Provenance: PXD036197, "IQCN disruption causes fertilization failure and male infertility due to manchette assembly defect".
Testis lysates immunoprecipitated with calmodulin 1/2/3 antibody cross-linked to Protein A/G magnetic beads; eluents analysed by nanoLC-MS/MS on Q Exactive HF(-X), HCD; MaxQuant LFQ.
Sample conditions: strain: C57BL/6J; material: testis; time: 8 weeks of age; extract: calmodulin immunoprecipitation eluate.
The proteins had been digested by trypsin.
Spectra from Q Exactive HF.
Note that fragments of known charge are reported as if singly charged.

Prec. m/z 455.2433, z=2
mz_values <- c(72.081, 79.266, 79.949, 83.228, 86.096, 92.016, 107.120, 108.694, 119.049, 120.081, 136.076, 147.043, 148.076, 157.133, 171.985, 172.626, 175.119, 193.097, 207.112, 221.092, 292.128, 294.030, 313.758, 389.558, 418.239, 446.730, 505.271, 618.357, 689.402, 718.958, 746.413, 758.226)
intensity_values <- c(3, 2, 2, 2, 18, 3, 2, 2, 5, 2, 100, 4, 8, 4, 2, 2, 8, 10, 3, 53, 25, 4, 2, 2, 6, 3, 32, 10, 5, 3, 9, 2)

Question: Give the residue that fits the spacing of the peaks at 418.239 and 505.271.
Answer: Measured gap 87.032 versus residue mass 87.032: a match to serine (S).

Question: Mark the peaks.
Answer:
175.12: y1+
418.24: y4+
505.27: y5+
618.36: y6+
746.41: y8+
221.09: b2+
292.13: b3+
193.10: a2+
446.73: precursor-NH3++
72.08: imm. V
86.10: imm. L/I
136.08: imm. Y

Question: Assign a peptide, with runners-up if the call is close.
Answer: YGALSSGVR
Probability correct: 0.99
Lower-ranked matches: none

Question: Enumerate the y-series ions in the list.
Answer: y1, y4, y5, y6 and y8.

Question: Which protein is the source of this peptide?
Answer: Ig gamma-3 chain C region (P03987), residues 42 to 50 (shared; other genes: 1).

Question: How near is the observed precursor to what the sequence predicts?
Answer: Referenced to the computed m/z of 455.2431, the error is +0.5 ppm.